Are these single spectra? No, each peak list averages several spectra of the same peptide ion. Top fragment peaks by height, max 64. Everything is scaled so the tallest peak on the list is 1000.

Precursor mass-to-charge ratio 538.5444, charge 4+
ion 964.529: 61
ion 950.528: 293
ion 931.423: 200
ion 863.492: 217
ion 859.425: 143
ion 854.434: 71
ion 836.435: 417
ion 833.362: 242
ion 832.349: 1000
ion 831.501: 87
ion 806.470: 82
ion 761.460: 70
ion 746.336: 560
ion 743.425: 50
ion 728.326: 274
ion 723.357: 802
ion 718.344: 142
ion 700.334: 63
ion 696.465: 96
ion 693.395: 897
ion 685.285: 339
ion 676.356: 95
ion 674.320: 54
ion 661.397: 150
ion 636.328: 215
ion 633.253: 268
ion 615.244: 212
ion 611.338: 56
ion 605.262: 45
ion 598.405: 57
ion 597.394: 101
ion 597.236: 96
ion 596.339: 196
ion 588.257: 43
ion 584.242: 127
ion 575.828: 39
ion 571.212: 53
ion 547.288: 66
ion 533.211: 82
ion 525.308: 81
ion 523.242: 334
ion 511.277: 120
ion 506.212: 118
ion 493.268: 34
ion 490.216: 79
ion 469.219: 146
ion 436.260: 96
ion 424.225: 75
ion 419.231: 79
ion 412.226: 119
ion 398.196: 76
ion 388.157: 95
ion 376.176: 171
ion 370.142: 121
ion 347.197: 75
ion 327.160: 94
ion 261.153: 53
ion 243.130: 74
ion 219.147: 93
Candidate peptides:
1) SYHGSTLIAASLSGLPALHQK, 99%
Formula: C96H155N27O29
Calculated mass: 2150.1484 Da
Explained intensity: 41%
Stretches of unproven order: S1-H3, G4-T6, S11-L12, H19-K21
Fragment assignments:
m/z 412.226: y3
m/z 525.308: y4
m/z 596.339: y5
m/z 693.395: y6
m/z 347.197: y6^2+
m/z 806.470: y7
m/z 863.492: y8
m/z 950.528: y9
m/z 575.828: y11^2+
m/z 611.338: y12^2+
m/z 388.157: b3
m/z 633.253: b6
m/z 746.336: b7
m/z 859.425: b8
m/z 676.356: y6-NH3
m/z 370.142: b3-H2O
m/z 615.244: b6-H2O
m/z 728.326: b7-H2O
m/z 605.262: a6
m/z 718.344: a7
m/z 419.231: int. PALH
m/z 547.288: int. PALHQ

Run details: This sample is of Zea mays origin. Frag. method: CID.